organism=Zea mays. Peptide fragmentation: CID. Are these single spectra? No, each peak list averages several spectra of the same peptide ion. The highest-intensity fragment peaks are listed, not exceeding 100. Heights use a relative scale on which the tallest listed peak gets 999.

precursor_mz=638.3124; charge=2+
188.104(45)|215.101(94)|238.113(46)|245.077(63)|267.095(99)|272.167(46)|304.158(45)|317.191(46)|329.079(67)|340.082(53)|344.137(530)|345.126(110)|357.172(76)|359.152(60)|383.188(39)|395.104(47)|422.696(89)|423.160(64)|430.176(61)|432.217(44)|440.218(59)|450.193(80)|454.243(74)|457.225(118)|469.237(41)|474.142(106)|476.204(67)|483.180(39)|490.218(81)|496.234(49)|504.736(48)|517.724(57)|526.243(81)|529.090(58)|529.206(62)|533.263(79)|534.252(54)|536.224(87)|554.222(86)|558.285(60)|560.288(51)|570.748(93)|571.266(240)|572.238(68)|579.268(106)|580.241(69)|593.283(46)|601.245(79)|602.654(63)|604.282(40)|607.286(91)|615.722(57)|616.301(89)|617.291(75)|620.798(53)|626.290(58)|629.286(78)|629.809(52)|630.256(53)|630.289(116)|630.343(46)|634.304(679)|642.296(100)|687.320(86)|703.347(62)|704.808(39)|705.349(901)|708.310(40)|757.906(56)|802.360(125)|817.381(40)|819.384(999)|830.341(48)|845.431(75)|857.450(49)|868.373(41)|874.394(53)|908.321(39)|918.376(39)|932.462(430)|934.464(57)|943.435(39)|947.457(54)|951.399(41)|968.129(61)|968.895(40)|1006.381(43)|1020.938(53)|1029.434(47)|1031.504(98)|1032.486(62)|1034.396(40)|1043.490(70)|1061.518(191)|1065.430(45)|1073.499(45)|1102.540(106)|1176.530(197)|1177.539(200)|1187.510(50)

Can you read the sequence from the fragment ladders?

Given a precursor m/z of 638.3124 and a charge of 2+, the neutral mass equals 1274.610 Da.

y ions: C-terminus first, starting mass water plus a proton (19.018):
y2 304.158: +285.140 = a gap that could be E + R, or V + W
y3 432.217: +128.059 = Q
y4 533.263: +101.046 = T
y5 634.304: +101.041 = T
y6 705.349: +71.045 = A
y7 819.384: +114.035 = N
y8 932.462: +113.078 = L/I
y9 1061.518: +129.056 = E
y10 1176.530: +115.012 = D
Whole peptide (MH+) minus the last y ion: 99.09 = V

b series, read from the N-terminus, starting from a proton (1.007):
b2 215.101: +214.094 = a gap that could be D + V
b3 344.137: +129.036 = E
b4 457.225: +113.088 = L/I
b5 571.266: +114.041 = N
b6 642.296: +71.030 = A

Sequence with mass gaps: VDELNATTQ<285.140>. Read L as L or I.

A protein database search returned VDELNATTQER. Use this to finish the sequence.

285.140: ER, 285.144 by calculation
Peptide mass: 1274.610 Da (calculated).

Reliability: 0.99
Ion assignments: [(304.158, "y2"), (432.217, "y3"), (533.263, "y4"), (634.304, "y5"), (705.349, "y6"), (819.384, "y7"), (932.462, "y8"), (1061.518, "y9"), (1176.530, "y10"), (215.101, "b2"), (344.137, "b3"), (457.225, "b4"), (571.266, "b5"), (642.296, "b6"), (616.301, "y5-H2O"), (617.291, "y5-NH3"), (687.320, "y6-H2O"), (802.360, "y7-NH3"), (1043.490, "y9-H2O"), (580.241, "y10-NH3^2"), (554.222, "b5-NH3"), (629.286, "precursor-H2O^2"), (629.809, "precursor-NH3^2"), (245.077, "int(DE)"), (357.172, "int(ELN)"), (359.152, "int(TQE)"), (1177.539, "y10 iso1")]